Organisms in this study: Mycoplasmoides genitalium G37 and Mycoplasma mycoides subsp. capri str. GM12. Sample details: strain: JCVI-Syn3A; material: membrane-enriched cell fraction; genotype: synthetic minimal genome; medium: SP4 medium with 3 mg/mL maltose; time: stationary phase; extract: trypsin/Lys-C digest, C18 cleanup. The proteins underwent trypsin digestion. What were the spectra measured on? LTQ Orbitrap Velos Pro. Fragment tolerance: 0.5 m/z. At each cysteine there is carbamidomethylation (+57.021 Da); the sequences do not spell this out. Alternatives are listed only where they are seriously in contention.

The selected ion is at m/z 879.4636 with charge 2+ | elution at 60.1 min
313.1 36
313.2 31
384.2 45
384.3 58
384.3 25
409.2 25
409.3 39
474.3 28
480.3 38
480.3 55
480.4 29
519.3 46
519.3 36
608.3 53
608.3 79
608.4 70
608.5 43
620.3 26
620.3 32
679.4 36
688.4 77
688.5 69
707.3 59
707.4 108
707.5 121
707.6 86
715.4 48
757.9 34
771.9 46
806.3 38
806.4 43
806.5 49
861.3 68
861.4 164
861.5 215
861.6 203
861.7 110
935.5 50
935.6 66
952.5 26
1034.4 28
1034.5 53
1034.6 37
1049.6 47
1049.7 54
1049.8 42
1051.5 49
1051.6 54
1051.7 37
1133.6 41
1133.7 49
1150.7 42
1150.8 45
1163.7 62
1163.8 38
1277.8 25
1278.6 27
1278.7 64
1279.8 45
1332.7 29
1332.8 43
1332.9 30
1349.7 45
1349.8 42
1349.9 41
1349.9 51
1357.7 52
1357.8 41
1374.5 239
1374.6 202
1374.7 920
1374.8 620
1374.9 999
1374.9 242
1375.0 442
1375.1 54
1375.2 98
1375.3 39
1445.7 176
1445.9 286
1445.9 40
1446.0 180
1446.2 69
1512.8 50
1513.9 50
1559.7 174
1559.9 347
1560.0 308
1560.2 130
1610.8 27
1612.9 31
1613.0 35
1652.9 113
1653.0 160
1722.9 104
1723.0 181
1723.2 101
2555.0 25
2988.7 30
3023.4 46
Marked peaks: 1374.9 = y12, 1559.9 = y14, 1445.9 = y13, 707.5 = y6, 608.3 = y5, 1278.7 = b12, 1163.7 = y10, 384.3 = b4, 480.3 = y4, 1051.6 = b10, 1049.7 = y9, 1034.5 = b10-17, 1357.7 = y12-17, 1349.9 = b13, 1513.9 = b14 iso1, 1512.8 = b14, 1133.7 = b11-17, 1279.8 = b12 iso1, 1150.8 = b11, 1332.8 = b13-17, 409.3 = y3, 313.1 = b3, 952.5 = b9, 1277.8 = y11
Proposed peptide: VVNAPNNNEVVQAYVK, probability 99%
Error: +1.1 ppm
Matched intensity: 27%
Bonds covered: 12 of 15
Source protein: Protein GrpE (grpE, Q6MT05)
Residues: 111-126
Measured neutral mass: 1756.913 Da